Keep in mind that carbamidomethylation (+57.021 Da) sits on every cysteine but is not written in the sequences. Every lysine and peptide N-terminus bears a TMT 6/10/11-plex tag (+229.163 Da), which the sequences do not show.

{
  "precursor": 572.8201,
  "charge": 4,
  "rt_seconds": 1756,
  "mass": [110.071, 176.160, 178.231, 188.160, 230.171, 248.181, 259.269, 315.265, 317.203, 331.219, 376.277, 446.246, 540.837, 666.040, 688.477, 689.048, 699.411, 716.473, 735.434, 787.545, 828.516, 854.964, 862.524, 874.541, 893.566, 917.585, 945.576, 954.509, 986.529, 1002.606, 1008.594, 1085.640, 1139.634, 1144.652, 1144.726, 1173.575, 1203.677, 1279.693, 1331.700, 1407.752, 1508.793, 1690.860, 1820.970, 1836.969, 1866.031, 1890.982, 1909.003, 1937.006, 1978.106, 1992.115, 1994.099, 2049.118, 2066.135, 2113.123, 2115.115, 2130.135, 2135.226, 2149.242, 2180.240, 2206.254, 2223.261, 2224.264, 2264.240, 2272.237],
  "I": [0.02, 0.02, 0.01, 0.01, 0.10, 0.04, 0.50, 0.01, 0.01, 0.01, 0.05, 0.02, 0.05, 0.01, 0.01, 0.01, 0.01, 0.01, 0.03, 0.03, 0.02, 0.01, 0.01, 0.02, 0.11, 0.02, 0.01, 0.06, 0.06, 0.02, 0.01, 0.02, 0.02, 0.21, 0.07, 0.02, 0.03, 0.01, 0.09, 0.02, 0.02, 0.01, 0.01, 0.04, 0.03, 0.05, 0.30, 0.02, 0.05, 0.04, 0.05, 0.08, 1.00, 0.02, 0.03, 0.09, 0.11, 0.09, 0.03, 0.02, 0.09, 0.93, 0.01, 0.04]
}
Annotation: cleaved tag at 230.171, a1+ at 331.219, y1+ at 376.277, a2+ at 688.477, b2+ at 716.473, b4+ at 874.541, y3+ at 893.566, a5+ at 917.585, b5+ at 945.576, b6+ at 1002.606, y4+ at 1008.594, b7-CH4SO+ at 1085.640, y5+ at 1139.634, y7-CH4SO+ at 1279.693, b9-CH4SO+ at 1331.700, y9-CH4SO+ at 1407.752, y10-CH4SO+ at 1508.793
Putative IDs:
  EKTGAGM[+15.9949]MDCKK: 0.85
  EKTGAGMM[+15.9949]DCKK: 0.05
Positional isomers that this scan does not fully resolve.
Monoisotopic mass: 2287.2510 Da
Explained intensity: 11%
Backbone bonds with an ion: 8 of 11
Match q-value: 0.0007
Taxon: Bacillus subtilis
Measured neutral mass: 2287.251 Da

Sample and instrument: Taxonomy: Bacillus subtilis PY79. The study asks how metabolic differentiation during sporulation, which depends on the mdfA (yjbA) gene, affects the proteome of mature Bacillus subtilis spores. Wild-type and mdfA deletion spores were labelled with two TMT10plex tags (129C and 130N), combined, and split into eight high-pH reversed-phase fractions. Recorded for this sample: strain: PY79; material: mature spores; extract: high pH reversed-phase peptide fraction; fraction: 5. Proteins were subjected to digestion with trypsin. The instrument used was Orbitrap Fusion.